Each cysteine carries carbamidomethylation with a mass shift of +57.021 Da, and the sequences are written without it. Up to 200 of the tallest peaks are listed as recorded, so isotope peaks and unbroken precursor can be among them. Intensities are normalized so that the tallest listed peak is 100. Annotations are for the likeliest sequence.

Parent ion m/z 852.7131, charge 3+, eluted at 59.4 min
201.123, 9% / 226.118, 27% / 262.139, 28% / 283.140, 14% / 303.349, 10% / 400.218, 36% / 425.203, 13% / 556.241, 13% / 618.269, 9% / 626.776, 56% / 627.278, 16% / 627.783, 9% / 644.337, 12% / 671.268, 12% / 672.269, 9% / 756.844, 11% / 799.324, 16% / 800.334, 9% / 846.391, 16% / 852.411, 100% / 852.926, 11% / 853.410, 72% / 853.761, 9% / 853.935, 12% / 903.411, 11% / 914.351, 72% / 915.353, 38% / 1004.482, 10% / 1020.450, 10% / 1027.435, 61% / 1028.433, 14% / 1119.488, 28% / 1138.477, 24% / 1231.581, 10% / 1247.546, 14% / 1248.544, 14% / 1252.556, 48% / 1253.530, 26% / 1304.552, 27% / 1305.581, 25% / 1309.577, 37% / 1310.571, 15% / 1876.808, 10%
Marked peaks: y2 +DK 262.139, y3 +Y 425.203, y4 +M 556.241, y5 +D 671.268, y6 +Q 799.324, y7 +D 914.351, y8 +I 1027.435, y10 +PQ 1252.556, y10(2+) 626.776, y11 +G 1309.577, b4 400.218, b6 +PF 644.337, b8 +SD 846.391, b9 +G 903.411, b11 +TD 1119.488, b12 +Q 1247.546, y9-NH3 1138.477, y10-NH3(2+) 618.269, PQ internal 226.118, QGP internal 283.140, y10(2+) 13C 627.278, y10(2+) 13C2 627.783, y5 13C 672.269, y6 13C 800.334, y7 13C 915.353, y8 13C 1028.433, b12 13C 1248.544, y11 13C 1310.571
Top candidate: KVGDPFSDGTDQGPQIDQDMYDK [almost certain, 99%]
Mods: none
Theoretical neutral mass: 2555.1122 Da
Precursor mass error: +2.1 ppm
Bonds covered: 14 of 22
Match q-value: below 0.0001
From protein: Aldehyde dehydrogenase domain-containing protein (A0A7M7QWC3)
Location: 320-342
Taxon: Nasonia vitripennis
Precursor neutral mass: 2555.117 Da
Residues the ladder does not order: K1-D4, P5-F6, S7-D8, T10-D11, P14-Q15, D22-K23

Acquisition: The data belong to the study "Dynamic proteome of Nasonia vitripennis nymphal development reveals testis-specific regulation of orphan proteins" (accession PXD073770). Sampled organism(s): Nasonia vitripennis. The digestion used trypsin. Which instrument? Q Exactive HF.